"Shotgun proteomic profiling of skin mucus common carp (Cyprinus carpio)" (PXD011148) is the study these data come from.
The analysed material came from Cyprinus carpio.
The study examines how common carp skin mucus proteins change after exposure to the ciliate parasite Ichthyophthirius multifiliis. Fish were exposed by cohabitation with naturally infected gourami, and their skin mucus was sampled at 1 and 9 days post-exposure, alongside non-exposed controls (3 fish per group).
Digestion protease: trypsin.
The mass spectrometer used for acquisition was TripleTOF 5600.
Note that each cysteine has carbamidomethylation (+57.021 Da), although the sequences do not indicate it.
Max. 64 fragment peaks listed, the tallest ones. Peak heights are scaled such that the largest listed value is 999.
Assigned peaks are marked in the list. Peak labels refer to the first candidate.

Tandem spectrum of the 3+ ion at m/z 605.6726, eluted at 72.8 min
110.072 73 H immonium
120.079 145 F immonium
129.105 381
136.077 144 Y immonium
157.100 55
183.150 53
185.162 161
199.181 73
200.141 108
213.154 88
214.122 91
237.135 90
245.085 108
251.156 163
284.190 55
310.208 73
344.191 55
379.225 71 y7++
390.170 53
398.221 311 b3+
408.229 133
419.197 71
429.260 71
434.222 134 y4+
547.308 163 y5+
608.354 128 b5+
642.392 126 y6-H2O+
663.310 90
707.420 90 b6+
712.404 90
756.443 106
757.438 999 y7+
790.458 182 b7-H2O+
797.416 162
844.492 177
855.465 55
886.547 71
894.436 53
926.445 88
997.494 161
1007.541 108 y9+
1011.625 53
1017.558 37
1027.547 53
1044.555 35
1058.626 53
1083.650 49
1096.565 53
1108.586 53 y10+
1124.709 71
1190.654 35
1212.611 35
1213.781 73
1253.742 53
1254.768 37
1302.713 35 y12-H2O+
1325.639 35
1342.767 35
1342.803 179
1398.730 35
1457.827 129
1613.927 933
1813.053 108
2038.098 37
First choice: IHFPLVTYSPIISAEK - secure
Modifications: none; Explained intensity: 35%; Bonds covered: 7 of 15; Observed mass: 1813.996 Da; Residues the ladder does not order: I1-F3, P4-L5, Y8-S9, P10-I11, S13-K16